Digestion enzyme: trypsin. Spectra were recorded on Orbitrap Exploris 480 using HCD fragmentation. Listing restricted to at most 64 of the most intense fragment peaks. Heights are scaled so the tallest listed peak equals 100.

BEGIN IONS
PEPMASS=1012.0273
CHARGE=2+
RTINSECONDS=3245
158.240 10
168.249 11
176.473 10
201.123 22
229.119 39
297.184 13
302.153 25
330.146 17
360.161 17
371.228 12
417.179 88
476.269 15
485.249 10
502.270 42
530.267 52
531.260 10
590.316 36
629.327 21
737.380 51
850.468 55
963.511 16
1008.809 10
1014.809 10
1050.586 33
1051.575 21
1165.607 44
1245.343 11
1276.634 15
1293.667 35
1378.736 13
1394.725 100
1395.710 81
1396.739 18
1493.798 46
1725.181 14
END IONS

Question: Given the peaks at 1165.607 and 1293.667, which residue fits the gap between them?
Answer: Between the peaks lies a gap of 128.060, matching glutamine (Q), for which the residue mass is 128.059.

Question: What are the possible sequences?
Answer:
1. DLMGLVTQDSILFNDTIK: 99%

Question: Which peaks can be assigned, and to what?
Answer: 201.123 a2; 229.119 b2; 302.153 internal LMG; 360.161 b3; 371.228 internal GLVT; 417.179 b4; 476.269 y4; 502.270 a5; 530.267 b5; 590.316 y5; 629.327 b6; 737.380 y6; 850.468 y7; 1050.586 y9; 1165.607 y10; 1276.634 y11-NH3; 1293.667 y11; 1394.725 y12; 1493.798 y13